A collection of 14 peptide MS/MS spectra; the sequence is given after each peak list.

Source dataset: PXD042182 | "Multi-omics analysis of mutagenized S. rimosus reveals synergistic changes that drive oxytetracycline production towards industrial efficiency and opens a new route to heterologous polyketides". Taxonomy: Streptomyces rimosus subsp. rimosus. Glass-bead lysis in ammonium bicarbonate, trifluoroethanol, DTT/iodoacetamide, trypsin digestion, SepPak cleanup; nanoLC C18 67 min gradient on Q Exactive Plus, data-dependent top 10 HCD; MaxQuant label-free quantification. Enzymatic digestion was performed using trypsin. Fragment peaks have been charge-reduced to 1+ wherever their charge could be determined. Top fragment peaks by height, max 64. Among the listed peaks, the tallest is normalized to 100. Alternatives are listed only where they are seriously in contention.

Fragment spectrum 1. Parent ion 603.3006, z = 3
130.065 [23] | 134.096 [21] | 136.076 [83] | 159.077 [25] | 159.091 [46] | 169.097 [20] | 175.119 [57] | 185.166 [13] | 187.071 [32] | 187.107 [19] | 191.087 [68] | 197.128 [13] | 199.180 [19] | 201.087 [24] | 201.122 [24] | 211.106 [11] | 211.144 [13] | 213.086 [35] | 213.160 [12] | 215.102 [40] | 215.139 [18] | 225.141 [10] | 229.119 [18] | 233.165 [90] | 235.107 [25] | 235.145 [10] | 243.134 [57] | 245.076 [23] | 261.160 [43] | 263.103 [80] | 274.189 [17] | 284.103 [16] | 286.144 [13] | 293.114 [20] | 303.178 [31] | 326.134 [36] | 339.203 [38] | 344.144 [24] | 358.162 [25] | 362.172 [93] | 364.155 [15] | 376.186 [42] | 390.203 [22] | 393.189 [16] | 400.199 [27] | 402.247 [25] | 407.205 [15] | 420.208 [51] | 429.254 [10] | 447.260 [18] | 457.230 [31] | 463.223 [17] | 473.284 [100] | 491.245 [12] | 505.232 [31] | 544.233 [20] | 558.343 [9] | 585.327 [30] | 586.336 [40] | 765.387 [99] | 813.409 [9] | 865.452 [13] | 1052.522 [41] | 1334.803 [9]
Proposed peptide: DADELLVGMVYEAVAGR (confident)
Protein match: UDP-N-acetylglucosamine--N-acetylmuramyl-(pentapeptide) pyrophosphoryl-undecaprenol N-acetylglucosamine transferase (murG2, A0ABY3Z885)
Protein's organism: Streptomyces rimosus
Identified fragments: y1 at 175.119; y3 at 303.178; y4 at 402.247; y5 at 473.284; y7 at 765.387; y10 at 1052.522; b2 at 187.071; b8 at 813.409; a2 at 159.077; int(DEL) at 358.162; int(VYEA) at 463.223; imm. Y at 136.076

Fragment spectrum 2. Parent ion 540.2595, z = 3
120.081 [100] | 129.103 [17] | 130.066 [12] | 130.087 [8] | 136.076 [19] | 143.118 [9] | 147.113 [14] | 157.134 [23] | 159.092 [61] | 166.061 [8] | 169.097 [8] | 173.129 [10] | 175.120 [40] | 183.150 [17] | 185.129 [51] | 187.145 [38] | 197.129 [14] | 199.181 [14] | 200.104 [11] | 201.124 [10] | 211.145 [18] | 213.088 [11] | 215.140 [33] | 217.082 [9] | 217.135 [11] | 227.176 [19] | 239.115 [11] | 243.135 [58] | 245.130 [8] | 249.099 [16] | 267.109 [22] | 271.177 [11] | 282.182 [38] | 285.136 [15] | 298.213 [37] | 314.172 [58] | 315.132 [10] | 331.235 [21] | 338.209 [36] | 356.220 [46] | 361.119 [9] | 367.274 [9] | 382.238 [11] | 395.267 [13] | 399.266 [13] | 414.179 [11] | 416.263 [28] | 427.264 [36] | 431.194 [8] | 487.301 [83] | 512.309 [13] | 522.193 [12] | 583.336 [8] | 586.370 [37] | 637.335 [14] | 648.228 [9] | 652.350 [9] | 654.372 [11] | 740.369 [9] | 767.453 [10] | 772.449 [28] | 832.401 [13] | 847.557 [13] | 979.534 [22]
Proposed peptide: SEC(cam)EAAAQWVAGALR (confident)
Protein match: Succinyl-diaminopimelate desuccinylase (dapE5, A0ABY3ZD73)
Protein's organism: Streptomyces rimosus
Identified fragments: y1 at 175.120; y4 at 416.263; y5 at 487.301; y6 at 586.370; y7 at 772.449; b2 at 217.082; b6 at 648.228; y2-NH3 at 271.177; int(AGA) at 200.104; int(C(cam)EA) at 361.119; imm. W at 159.092

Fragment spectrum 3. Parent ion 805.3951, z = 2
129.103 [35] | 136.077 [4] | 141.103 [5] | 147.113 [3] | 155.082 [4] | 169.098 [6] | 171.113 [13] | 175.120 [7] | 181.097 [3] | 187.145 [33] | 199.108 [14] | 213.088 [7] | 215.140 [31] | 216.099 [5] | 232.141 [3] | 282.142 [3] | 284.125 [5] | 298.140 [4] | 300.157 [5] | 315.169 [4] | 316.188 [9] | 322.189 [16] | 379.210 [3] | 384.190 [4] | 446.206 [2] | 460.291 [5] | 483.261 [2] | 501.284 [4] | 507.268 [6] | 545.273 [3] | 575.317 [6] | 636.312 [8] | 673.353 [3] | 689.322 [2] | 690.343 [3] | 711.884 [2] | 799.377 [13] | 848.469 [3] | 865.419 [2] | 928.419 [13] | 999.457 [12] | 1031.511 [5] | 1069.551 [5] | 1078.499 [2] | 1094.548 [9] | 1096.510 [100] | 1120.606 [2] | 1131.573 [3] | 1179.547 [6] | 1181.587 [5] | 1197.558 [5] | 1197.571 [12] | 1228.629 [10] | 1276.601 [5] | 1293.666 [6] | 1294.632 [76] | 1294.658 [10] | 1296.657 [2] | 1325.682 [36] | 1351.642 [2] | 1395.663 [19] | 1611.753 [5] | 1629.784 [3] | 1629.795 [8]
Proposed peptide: TITPTPAEYEQFGR (confident)
Protein match: Pyridoxamine 5'-phosphate oxidase (SRIMR7_20055, A0ABY3Z4H0)
Protein's organism: Streptomyces rimosus
Identified fragments: y1 at 175.120; y2 at 232.141; y3 at 379.210; y4 at 507.268; y5 at 636.312; y6 at 799.377; y7 at 928.419; y8 at 999.457; y9 at 1096.510; y10 at 1197.558; y12 at 1395.663; b2 at 215.140; b3 at 316.188; y9-H2O at 1078.499; y10-H2O at 1179.547; y11-H2O at 1276.601; y12-H2O++ at 689.322; a2 at 187.145; int(PA-CO) at 141.103; int(PA) at 169.098; int(TP-CO) at 171.113; int(TP-H2O) at 181.097; int(TP) at 199.108; int(PAE) at 298.140; int(TPT) at 300.157; imm. Y at 136.077

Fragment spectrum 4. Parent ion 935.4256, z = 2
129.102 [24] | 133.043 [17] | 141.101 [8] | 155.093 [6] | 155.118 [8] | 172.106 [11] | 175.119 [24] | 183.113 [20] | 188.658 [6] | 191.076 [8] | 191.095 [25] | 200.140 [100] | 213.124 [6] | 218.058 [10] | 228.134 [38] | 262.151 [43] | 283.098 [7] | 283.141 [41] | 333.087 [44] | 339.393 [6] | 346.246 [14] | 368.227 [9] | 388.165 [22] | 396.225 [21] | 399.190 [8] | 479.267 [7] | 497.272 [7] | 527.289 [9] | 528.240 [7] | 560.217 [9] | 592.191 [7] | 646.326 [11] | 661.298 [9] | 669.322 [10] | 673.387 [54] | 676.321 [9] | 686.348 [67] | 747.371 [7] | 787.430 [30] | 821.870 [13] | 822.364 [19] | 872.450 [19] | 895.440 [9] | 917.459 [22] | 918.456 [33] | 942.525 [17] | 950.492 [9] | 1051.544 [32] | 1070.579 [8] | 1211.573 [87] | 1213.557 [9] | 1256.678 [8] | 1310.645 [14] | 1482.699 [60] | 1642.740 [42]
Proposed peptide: NIC(cam)GDVC(cam)TYNPTEAKK (confident)
Protein match: Oligopeptide-binding protein OppA (oppA2, A0ABY3YZP0)
Protein's organism: Streptomyces rimosus
Identified fragments: y3 at 346.246; y6 at 673.387; y7 at 787.430; y8 at 950.492; y9 at 1051.544; y10 at 1211.573; y11 at 1310.645; y13 at 1482.699; y14 at 1642.740; y14++ at 821.870; b2 at 228.134; b3 at 388.165; b5 at 560.217; y1-H2O at 129.102; a2 at 200.140; int(C(cam)G) at 218.058; int(C(cam)GD) at 333.087; int(PTEA) at 399.190; imm. C(cam) at 133.043

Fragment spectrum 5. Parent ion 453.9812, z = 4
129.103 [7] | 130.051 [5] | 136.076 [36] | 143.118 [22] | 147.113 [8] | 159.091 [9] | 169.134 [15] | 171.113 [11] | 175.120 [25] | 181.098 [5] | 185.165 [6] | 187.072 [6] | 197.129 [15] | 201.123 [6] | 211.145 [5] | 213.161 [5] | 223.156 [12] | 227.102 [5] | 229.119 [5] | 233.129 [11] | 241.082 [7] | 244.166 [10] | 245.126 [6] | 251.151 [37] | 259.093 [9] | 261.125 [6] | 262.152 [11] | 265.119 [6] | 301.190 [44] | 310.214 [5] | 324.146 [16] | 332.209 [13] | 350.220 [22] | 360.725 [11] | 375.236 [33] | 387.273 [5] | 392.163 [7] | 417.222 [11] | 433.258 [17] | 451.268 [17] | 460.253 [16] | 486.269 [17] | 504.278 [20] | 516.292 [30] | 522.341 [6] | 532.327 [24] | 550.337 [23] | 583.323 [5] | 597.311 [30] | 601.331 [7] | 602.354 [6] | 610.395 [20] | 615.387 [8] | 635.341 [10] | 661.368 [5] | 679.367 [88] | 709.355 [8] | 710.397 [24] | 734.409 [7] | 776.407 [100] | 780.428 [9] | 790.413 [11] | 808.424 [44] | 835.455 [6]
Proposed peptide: WHSKPNLYGEPELSR (probable)
Protein match: Rv2525c-like glycoside hydrolase-like domain-containing protein (SRIMR7_18870, A0ABY3Z380)
Protein's organism: Streptomyces rimosus
Identified fragments: y1 at 175.120; y2 at 262.152; y3 at 375.236; y4 at 504.278; y5 at 601.331; b2 at 324.146; y2-NH3 at 245.126; y4-H2O at 486.269; y5-H2O at 583.323; imm. Y at 136.076; imm. W at 159.091

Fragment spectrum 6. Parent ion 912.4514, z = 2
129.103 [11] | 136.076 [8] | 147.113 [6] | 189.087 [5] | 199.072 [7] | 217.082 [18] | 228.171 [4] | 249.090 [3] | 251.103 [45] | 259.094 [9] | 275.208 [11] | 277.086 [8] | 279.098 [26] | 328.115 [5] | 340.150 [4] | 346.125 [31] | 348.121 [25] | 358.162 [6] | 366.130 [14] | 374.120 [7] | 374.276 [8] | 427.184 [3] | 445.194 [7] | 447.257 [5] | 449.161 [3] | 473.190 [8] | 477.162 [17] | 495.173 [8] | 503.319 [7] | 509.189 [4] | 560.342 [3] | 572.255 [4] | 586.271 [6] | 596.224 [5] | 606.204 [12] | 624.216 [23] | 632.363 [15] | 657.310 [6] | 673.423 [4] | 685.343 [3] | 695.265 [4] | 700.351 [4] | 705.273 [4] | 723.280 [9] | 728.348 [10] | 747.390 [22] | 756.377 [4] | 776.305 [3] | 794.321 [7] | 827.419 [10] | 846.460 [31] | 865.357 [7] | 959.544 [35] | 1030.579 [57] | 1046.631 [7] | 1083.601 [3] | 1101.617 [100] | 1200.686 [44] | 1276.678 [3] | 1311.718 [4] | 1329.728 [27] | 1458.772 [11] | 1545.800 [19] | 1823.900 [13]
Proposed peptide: DYSEEVAALVDEEVKK (confident)
Protein match: ATP-dependent zinc metalloprotease FtsH (ftsH1, A0ABY3Z1S7)
Protein's organism: Streptomyces rimosus
Identified fragments: y1 at 147.113; y2 at 275.208; y3 at 374.276; y4 at 503.319; y5 at 632.363; y6 at 747.390; y7 at 846.460; y8 at 959.544; y9 at 1030.579; y10 at 1101.617; y11 at 1200.686; y12 at 1329.728; y13 at 1458.772; y14 at 1545.800; b2 at 279.098; b3 at 366.130; b4 at 495.173; b5 at 624.216; b6 at 723.280; b7 at 794.321; b8 at 865.357; y1-H2O at 129.103; y10-H2O at 1083.601; y12-H2O at 1311.718; b3-H2O at 348.121; b4-H2O at 477.162; b5-H2O at 606.204; b6-H2O at 705.273; b7-H2O at 776.305; a2 at 251.103; a5 at 596.224; precursor at 1823.900; int(SE-CO) at 189.087; int(SE-H2O) at 199.072; int(SE) at 217.082; int(VK) at 228.171; int(EE) at 259.094; int(SEE-H2O) at 328.115; int(EEV-H2O) at 340.150; int(SEE) at 346.125; int(EEV) at 358.162; int(DEE) at 374.120; int(SEEV) at 445.194; int(VDEE) at 473.190; int(YSEE) at 509.189; imm. Y at 136.076

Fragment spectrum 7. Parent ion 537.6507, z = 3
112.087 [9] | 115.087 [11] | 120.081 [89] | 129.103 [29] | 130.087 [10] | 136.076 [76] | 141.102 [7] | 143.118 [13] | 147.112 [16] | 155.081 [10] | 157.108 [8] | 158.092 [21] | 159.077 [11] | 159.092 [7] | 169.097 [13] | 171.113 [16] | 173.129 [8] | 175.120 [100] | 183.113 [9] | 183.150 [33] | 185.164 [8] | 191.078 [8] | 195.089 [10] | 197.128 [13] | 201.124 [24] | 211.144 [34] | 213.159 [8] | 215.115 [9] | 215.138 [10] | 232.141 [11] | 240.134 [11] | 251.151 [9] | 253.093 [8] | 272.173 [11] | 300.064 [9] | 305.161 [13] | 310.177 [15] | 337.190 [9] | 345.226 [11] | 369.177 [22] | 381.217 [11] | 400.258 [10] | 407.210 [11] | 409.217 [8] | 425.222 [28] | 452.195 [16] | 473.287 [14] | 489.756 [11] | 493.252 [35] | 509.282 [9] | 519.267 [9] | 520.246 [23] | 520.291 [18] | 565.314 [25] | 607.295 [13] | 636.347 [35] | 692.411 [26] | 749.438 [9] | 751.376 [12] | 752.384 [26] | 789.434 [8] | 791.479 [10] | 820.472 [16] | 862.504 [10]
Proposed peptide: LLHGSLAVALYQAVR (confident)
Protein match: MIO-dependent tyrosine 2,3-aminomutase (SRIMR7_04865, A0ABY3YUN7)
Protein's organism: Streptomyces rimosus
Identified fragments: y1 at 175.120; y3 at 345.226; y4 at 473.287; y5 at 636.347; y6 at 749.438; y7 at 820.472; b7 at 692.411; b8 at 791.479; y1-H2O at 157.108; y1-NH3 at 158.092; imm. R-NH3 at 112.087; imm. Y at 136.076

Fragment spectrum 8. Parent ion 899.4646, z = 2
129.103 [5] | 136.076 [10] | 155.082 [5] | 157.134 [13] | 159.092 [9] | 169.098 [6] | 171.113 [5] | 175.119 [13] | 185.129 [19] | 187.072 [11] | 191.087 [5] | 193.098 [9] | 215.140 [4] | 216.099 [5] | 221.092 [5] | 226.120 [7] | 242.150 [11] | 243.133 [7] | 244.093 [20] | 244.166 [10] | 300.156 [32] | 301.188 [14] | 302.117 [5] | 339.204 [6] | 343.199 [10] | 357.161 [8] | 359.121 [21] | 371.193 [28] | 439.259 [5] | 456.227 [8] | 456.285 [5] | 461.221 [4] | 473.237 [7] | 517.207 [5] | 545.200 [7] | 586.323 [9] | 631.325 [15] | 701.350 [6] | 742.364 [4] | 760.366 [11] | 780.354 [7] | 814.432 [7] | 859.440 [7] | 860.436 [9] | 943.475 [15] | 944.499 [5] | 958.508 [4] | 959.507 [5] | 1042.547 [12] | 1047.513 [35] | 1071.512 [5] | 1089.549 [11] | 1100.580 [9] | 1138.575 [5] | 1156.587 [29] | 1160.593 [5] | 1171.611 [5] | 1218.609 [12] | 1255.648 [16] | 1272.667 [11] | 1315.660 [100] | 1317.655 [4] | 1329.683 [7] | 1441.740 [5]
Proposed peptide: ALGELPGAMVVEGLGC(cam)PK (confident)
Protein match: YbaK / prolyl-tRNA synthetases associated domain protein (SRIMR7_36765, A0ABY3ZC60)
Protein's organism: Streptomyces rimosus
Identified fragments: y2 at 244.166; y4 at 461.221; y6 at 631.325; y7 at 760.366; y8 at 859.440; y9 at 958.508; y10 at 1089.549; y11 at 1160.593; b2 at 185.129; b3 at 242.150; b4 at 371.193; y1-H2O at 129.103; y7-H2O at 742.364; a2 at 157.134; a4 at 343.199; int(PGA) at 226.120; int(LGE) at 300.156; int(LPGA) at 339.204; int(PGAM) at 357.161; int(PGAMV) at 456.227; y9 isotope at 959.507

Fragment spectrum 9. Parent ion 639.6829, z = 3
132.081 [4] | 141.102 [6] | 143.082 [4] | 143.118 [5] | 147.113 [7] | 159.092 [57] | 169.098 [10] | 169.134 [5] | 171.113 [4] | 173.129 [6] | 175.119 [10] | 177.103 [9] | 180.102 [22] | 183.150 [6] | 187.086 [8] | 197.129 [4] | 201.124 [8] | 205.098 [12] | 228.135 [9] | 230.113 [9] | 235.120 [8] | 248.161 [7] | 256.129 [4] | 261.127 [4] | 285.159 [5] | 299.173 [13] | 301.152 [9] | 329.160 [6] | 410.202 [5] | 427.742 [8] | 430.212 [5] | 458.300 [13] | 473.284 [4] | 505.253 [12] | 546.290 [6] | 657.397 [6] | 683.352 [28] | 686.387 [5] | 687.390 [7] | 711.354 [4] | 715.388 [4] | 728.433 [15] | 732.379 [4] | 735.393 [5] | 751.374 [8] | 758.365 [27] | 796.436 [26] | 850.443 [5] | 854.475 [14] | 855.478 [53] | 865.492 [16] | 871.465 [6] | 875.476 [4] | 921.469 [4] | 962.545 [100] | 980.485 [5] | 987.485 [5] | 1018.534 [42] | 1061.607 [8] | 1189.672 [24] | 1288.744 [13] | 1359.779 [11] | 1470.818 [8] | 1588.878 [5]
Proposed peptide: AAWTQAVGAVPHAAQPLTK (confident)
Protein match: Xylulose kinase (xylB3, A0ABY3Z861)
Protein's organism: Streptomyces rimosus
Identified fragments: y1 at 147.113; y2 at 248.161; y4 at 458.300; y6 at 657.397; y7 at 728.433; y8 at 865.492; y9 at 962.545; y10 at 1061.607; y12 at 1189.672; y13 at 1288.744; y14 at 1359.779; y16 at 1588.878; b2 at 143.082; b3 at 329.160; b4 at 430.212; y15-NH3 at 1470.818; b7-NH3 at 711.354; int(AVG) at 228.135; int(QAV) at 299.173; int(TQA) at 301.152; int(PHAAQ) at 505.253; imm. W at 159.092

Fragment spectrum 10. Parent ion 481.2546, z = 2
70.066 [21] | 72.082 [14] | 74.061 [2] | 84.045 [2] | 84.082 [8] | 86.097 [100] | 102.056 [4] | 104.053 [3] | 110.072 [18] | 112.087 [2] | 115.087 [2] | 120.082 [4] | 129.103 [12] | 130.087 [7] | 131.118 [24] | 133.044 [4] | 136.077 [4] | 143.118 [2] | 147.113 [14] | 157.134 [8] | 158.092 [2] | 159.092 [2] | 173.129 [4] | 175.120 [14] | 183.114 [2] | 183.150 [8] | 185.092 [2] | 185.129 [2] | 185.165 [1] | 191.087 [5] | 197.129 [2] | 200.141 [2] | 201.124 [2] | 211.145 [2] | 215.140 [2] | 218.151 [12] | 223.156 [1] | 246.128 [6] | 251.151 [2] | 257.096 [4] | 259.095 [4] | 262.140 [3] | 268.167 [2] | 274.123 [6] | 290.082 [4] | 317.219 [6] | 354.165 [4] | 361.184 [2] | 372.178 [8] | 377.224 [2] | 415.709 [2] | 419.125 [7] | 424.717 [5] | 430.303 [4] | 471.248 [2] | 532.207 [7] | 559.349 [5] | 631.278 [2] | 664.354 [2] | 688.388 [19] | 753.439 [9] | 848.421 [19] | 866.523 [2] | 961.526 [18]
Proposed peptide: LC(cam)EELVAK (confident)
Protein match: Phosphoenolpyruvate carboxykinase [GTP] (pckG, A0ABY3YZD8)
Protein's organism: Streptomyces rimosus
Identified fragments: y1 at 147.113; y2 at 218.151; y3 at 317.219; y4 at 430.303; y5 at 559.349; y6 at 688.388; y7 at 848.421; y7++ at 424.717; b2 at 274.123; b4 at 532.207; y1-H2O at 129.103; y1-NH3 at 130.087; y2-H2O at 200.141; y2-NH3 at 201.124; y7-H2O++ at 415.709; a2 at 246.128; int(EE) at 259.095; int(C(cam)E) at 290.082; int(EEL-H2O) at 354.165; int(EEL) at 372.178; int(C(cam)EE) at 419.125; int(EELV) at 471.248; imm. V at 72.082; imm. E-H2O at 84.045; imm. K-NH3 at 84.082; imm. L/I at 86.097; imm. E at 102.056; imm. C(cam) at 133.044

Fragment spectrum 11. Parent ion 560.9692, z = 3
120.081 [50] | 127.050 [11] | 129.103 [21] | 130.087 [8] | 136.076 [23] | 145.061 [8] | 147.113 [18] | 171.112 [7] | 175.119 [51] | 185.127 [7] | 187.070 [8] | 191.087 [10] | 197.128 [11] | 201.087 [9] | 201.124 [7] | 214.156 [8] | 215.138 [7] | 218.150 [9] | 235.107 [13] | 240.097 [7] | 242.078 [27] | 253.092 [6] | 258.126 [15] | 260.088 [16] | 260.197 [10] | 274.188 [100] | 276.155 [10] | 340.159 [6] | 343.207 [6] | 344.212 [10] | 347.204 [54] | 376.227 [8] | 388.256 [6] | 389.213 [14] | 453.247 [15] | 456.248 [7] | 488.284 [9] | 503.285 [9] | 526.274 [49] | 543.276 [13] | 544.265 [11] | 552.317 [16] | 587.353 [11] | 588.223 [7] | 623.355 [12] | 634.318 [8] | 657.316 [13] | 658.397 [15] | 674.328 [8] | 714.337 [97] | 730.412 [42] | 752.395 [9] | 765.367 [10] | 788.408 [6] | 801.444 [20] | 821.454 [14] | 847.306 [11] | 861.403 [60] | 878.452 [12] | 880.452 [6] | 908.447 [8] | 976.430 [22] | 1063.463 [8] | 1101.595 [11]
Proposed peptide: GPGGALVAEQAGGLDAVAK (confident)
Protein match: Actinorhodin polyketide putative beta-ketoacyl synthase 2 (SRIMR7_02400, A0ABY3YSM7)
Protein's organism: Streptomyces rimosus
Identified fragments: y1 at 147.113; y2 at 218.150; y4 at 388.256; y5 at 503.285; y8 at 730.412; y9 at 801.444; b5 at 340.159; b6 at 453.247; b7 at 552.317; b8 at 623.355; b9 at 752.395; b10 at 880.452; y1-H2O at 129.103; y1-NH3 at 130.087; y2-NH3 at 201.124; y10-H2O++ at 456.248

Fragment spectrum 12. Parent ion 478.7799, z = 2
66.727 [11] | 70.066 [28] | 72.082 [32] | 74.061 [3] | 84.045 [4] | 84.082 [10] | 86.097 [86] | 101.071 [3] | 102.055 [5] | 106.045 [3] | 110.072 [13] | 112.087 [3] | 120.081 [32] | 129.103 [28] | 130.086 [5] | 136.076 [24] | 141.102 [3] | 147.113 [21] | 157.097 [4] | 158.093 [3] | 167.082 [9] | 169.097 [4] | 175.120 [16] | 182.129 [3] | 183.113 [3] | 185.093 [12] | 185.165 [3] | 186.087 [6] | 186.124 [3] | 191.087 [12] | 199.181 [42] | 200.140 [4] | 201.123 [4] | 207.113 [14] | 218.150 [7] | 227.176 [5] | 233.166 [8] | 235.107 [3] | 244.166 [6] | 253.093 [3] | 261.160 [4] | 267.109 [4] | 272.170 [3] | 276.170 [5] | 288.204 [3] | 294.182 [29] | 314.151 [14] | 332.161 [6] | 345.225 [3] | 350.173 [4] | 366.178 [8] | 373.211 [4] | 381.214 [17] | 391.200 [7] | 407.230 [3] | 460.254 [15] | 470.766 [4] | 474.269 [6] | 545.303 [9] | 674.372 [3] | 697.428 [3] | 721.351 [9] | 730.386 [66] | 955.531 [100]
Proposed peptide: LIGQAEAVR (confident)
Protein match: Chaperone protein ClpB (clpB, A0ABY3Z426)
Protein's organism: Streptomyces rimosus
Identified fragments: y1 at 175.120; y3 at 345.225; y4 at 474.269; y5 at 545.303; y7 at 730.386; b2 at 227.176; y1-NH3 at 158.093; a2 at 199.181; imm. V at 72.082; imm. E-H2O at 84.045; imm. L/I at 86.097; imm. Q at 101.071; imm. E at 102.055; imm. R-NH3 at 112.087

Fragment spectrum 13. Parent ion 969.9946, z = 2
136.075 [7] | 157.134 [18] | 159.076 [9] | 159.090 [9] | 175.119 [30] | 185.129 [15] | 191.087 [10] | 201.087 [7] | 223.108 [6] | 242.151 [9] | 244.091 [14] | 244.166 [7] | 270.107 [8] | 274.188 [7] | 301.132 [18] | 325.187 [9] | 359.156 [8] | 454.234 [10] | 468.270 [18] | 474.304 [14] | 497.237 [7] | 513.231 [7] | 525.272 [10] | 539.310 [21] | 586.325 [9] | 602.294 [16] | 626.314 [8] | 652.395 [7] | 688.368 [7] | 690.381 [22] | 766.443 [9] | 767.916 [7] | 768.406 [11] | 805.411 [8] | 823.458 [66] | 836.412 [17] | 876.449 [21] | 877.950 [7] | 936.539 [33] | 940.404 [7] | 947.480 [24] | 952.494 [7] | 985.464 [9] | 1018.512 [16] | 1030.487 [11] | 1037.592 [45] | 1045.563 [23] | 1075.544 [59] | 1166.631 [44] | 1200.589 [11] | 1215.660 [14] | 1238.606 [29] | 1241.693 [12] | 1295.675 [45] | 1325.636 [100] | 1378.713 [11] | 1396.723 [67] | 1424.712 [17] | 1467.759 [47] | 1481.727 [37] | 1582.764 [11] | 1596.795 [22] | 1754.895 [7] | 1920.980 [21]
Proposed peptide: AIGTEATEETLGNLAGHVR (confident)
Protein match: Nucleic acid/nucleotide deaminase of polymorphic system toxin (SRIMR7_10590, A0ABY3YZ05)
Protein's organism: Streptomyces rimosus
Identified fragments: y1 at 175.119; y2 at 274.188; y4 at 468.270; y5 at 539.310; y6 at 652.395; y7 at 766.443; y8 at 823.458; y9 at 936.539; y10 at 1037.592; y11 at 1166.631; y12 at 1295.675; y13 at 1396.723; y14 at 1467.759; y15 at 1596.795; y17++ at 877.950; b2 at 185.129; b3 at 242.151; y13-H2O at 1378.713; b4-H2O at 325.187; b5-H2O at 454.234; b6-H2O at 525.272; b7-H2O at 626.314; a2 at 157.134; int(GT) at 159.076; int(EA) at 201.087; int(GTEA) at 359.156

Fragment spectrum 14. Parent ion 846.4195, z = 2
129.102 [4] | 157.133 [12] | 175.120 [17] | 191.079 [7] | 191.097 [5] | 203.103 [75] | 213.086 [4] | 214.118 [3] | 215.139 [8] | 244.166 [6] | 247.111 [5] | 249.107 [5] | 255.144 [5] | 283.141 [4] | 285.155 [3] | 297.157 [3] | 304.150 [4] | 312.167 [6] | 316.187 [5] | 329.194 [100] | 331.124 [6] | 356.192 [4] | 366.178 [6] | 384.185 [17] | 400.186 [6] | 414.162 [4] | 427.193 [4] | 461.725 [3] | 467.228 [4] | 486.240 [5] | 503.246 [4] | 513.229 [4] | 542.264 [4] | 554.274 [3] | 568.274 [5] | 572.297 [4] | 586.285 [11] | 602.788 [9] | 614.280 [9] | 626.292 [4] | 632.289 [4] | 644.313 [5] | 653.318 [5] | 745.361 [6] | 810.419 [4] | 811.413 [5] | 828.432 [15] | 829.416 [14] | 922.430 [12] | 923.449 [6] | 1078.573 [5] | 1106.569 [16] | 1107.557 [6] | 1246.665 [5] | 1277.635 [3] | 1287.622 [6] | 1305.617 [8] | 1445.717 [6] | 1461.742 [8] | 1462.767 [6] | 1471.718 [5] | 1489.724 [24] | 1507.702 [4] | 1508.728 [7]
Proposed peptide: ALPDEQRPAQPAGGTPS (probable)
Protein match: Acyl carrier protein (acpP1, A0ABY3YRT0)
Protein's organism: Streptomyces rimosus
Identified fragments: y2 at 203.103; y3 at 304.150; y7 at 586.285; y15 at 1507.702; b7 at 810.419; b10 at 1106.569; b15 at 1489.724; b15++ at 745.361; y5-H2O at 400.186; y7-H2O at 568.274; y13-H2O at 1277.635; b15-H2O at 1471.718; a2 at 157.133; a15 at 1461.742; int(PAGG) at 283.141; int(PAQ) at 297.157; int(PDEQR) at 626.292